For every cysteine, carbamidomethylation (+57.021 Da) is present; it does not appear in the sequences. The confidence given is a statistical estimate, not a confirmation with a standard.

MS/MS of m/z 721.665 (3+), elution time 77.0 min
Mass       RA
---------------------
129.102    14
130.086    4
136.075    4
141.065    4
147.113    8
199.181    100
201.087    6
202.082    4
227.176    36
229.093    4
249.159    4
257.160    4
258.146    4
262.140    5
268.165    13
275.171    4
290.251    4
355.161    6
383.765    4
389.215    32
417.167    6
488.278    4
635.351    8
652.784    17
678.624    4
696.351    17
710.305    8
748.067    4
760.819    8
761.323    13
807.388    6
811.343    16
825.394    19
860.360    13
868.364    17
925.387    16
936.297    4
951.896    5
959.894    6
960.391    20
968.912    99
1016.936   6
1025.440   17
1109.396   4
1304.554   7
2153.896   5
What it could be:
* ILSNNTTDDHCQEFVNQK (prob. 99%)
Formula: C89H139N27O34S
Calculated monoisotopic mass: 2161.9698 Da
Cleavages seen: 13 of 17
Protein match: E3 ubiquitin-protein ligase HUWE1 (HUWE1, Q7Z6Z7)
Protein positions: 780-797
Observed mass: 2161.973 Da
Order not shown by the fragments: D9-E13
Matched peaks: 199.181 [a2] | 968.912 [y16++] | 227.176 [b2] | 389.215 [y3] | 960.391 [y16-NH3++] | 868.364 [y14++] | 652.784 [y10++] | 1025.440 [y17++] | 925.387 [y15++] | 811.343 [y13++] | 129.102 [y1-H2O] | 761.323 [y12++ M+1] | 760.819 [y12++] | 635.351 [y5] | 147.113 [y1] | 710.305 [y11++] | 1304.554 [y10] | 1016.936 [y17-NH3++] | 959.894 [y16-H2O++] | 417.167 [int SNNT] | 275.171 [y2] | 202.082 [int SN] | 258.146 [y2-NH3] | 229.093 [int NN] | 130.086 [y1-NH3] | 257.160 [y2-H2O] | 488.278 [y4]

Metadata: The sample was prepared from Homo sapiens. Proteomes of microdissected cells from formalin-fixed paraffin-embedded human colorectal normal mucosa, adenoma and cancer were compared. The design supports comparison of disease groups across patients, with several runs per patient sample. Conditions of this sample: material: colorectal tissue, microdissected cells (FFPE); clinical group: cancer. Dissociation method: HCD.